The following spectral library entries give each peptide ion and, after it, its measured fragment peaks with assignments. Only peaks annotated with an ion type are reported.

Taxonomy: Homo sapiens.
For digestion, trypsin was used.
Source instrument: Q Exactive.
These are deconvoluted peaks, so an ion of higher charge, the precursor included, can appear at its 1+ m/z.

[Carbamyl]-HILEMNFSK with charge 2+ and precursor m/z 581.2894
981.5108 : 24 y8,
868.4227 : 65 y7,
755.3414 : 37 y6,
737.3358 : 7 y6-H2O,
626.2966 : 22 y5,
495.2577 : 18 y4,
381.2135 : 23 y3,
294.1563 : 28 b2,
262.1184 : 6 internal-NF,
246.0913 : 11 internal-MN,
243.1348 : 9 internal-LE,
234.1449 : 29 y2,
227.1752 : 6 internal-IL,
216.1341 : 8 y2-H2O,
181.0724 : 81 b1,
153.0774 : 60 a1,
147.1131 : 27 y1,
130.0866 : 21 y1-NH3,
129.1026 : 45 y1-H2O,
120.0812 : 79 F immonium,
110.0718 : 100 H immonium,
104.0535 : 9 M immonium
How sure: 90%

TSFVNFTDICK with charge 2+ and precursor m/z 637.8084
1086.5283 : 9 y9,
939.4661 : 20 y8,
840.3942 : 34 y7,
823.3667 : 5 y7-NH3,
726.3503 : 15 y6,
579.2809 : 13 y5,
478.2369 : 5 y4,
363.2070 : 8 y3,
361.1880 : 6 internal-FVN,
336.1564 : 5 b3,
318.1456 : 22 b3-H2O,
262.1200 : 8 internal-NF,
250.1224 : 12 y2,
247.1444 : 4 internal-FV,
235.1076 : 5 internal-SF,
234.1246 : 6 internal-NF-CO,
219.1499 : 15 internal-FV-CO,
214.1182 : 4 internal-VN,
207.1136 : 9 internal-SF-CO,
189.0876 : 12 b2,
171.0767 : 6 b2-H2O,
161.0926 : 18 a2,
147.1130 : 7 y1,
130.0867 : 4 y1-NH3,
129.1028 : 12 y1-H2O,
120.0814 : 100 F immonium
How sure: 99%

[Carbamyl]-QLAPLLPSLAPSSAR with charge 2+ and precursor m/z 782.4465
998.5661 : 8 y10,
885.4818 : 100 y9,
517.2749 : 12 y5,
453.2448 : 3 b4,
356.1942 : 23 b3,
324.2274 : 5 internal-PLL,
285.1566 : 81 b2,
211.1451 : 24 internal-PL,
183.1492 : 11 internal-PL-CO,
173.0733 : 2 b1 isotope,
172.0721 : 66 b1,
144.0771 : 9 a1
How sure: 90%

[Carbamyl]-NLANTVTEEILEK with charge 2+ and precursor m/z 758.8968
960.5105 : 8 y8,
861.4520 : 41 y7,
742.3959 : 8 y6-H2O,
631.3668 : 10 y5,
539.2603 : 10 b5-H2O,
502.3299 : 8 y4,
389.2374 : 9 y3,
360.1384 : 9 internal-TEE,
342.1762 : 26 b3,
271.1402 : 93 b2,
243.1470 : 8 a2,
216.0986 : 9 internal-NT,
201.1223 : 10 internal-TV,
183.1136 : 10 internal-TV-H2O,
158.0561 : 100 b1,
147.1124 : 16 y1,
130.0862 : 11 y1-NH3,
129.1026 : 32 y1-H2O
How sure: 90%